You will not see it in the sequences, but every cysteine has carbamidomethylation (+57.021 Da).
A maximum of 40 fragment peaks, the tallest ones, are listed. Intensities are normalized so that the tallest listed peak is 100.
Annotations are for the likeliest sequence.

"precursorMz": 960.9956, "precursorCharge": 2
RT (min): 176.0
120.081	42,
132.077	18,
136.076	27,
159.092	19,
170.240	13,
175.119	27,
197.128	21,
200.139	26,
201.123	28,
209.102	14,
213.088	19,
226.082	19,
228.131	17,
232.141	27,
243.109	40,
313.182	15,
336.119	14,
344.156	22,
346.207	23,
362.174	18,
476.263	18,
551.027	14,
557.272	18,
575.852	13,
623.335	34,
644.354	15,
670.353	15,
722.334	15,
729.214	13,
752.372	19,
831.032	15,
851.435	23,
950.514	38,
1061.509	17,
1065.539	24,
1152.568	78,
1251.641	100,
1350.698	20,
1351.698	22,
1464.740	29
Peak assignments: 175.119 -> y1+, 232.141 -> y2+, 476.263 -> y4+, 623.335 -> y5+, 752.372 -> y6+, 851.435 -> y7+, 950.514 -> y8+, 1065.539 -> y9+, 1152.568 -> y10+, 1251.641 -> y11+, 1350.698 -> y12+, 1464.740 -> y13+, 670.353 -> b6+, 197.128 -> b2-H2O+, 243.109 -> int. NQ, 344.156 -> int. TNQ, 120.081 -> immonium F, 1351.698 -> y12+ isotope
First choice: LTNQNVVSDVVEFMLGR (confidence 99%)
Elemental formula: C83H137N23O27S
Calculated monoisotopic mass: 1919.9775 Da
Precursor error: -0.4 ppm
Matched intensity: 61%
Observed mass: 1919.977 Da
Order taken from the database: L1-Q4, M14-L15

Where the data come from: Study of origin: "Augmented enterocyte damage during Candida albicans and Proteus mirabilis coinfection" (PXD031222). The study covers Candida albicans and Proteus mirabilis HI4320. Experimental condition: strain: HI4320; medium: KBM cell culture medium; treatment: none (unconditioned medium); time: 5 h. The digest was prepared with trypsin. Acquired on Q Exactive HF.